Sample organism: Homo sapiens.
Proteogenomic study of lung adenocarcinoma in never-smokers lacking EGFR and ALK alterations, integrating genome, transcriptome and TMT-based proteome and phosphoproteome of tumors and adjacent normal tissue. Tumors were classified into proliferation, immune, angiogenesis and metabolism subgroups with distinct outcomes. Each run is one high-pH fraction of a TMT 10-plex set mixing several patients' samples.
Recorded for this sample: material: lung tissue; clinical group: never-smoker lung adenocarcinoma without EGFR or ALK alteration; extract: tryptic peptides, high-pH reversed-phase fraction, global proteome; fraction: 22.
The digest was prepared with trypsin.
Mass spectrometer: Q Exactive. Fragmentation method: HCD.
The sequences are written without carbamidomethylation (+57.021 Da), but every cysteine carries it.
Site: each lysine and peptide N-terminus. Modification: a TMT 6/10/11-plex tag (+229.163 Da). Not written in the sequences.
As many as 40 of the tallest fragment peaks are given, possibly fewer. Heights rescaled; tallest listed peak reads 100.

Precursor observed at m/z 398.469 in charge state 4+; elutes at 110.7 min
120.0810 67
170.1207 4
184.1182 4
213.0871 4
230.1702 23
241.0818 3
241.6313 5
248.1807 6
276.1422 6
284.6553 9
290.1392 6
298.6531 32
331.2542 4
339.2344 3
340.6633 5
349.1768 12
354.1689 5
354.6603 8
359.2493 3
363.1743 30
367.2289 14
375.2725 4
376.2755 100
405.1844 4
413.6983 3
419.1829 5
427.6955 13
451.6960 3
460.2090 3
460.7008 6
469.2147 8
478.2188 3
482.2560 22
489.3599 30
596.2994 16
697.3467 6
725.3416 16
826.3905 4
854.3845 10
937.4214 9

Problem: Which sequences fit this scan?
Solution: HDNEETFLK
ID confidence: 0.99
Not ruled out: none close

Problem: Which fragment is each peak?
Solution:
376.2755	y1
120.0810	Imm-F
298.6531	b3^2+
489.3599	y2
363.1743	b4^2+
230.1702	cleaved tag
482.2560	b2
725.3416	b4
596.2994	b3
367.2289	b1
427.6955	b5^2+
854.3845	b5
937.4214	b6-H2O
354.6603	b4-NH3^2+
469.2147	b6-H2O^2+
290.1392	b3-NH3^2+
697.3467	a4
419.1829	b5-NH3^2+
241.6313	b2^2+
354.1689	b4-H2O^2+
184.1182	b1^2+
826.3905	a5
339.2344	a1
478.2188	b6^2+
359.2493	y1-NH3

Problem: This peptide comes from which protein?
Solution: Albumin (ALB, P02768), residues 152 to 160.

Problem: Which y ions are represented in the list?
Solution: y1 and y2.

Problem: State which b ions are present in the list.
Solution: b1, b2, b3, b4, b5 and b6.

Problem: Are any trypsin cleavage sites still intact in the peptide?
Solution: No missed sites.